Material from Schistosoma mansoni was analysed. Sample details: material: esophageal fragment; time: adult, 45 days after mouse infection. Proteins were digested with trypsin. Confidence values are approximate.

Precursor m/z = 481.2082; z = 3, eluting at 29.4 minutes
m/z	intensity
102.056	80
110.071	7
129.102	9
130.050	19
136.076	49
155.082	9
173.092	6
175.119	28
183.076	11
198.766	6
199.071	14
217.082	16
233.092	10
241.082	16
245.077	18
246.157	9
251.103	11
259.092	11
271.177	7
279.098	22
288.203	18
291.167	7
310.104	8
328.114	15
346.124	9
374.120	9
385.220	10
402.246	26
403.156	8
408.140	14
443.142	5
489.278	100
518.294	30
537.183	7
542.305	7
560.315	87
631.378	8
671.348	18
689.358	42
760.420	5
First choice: YDEESEEASNLR
Estimated probability: 0.99
PTMs: none
Chemical formula: C58H88N16O27
Calculated monoisotopic mass: 1440.6005 Da
Precursor error: +1.6 ppm
Peak annotations: 175.119 y1; 288.203 y2; 402.246 y3; 489.278 y4; 560.315 y5; 689.358 y6; 279.098 b2; 408.140 b3; 537.183 b4; 271.177 y2-17; 385.220 y3-17; 542.305 y5-18; 671.348 y6-18; 251.103 a2; 199.071 int ES-18; 217.082 int ES; 241.082 int EE-18; 245.077 int DE; 259.092 int EE; 328.114 int EES-18; 346.124 int EES; 374.120 int DEE; 102.056 immonium E; 136.076 immonium Y
Apparently also in the isolation window: EAEIGGLSGK/2 at m/z 480.75, with 291.167 y3; 518.294 y6; 631.378 y7; 760.420 y8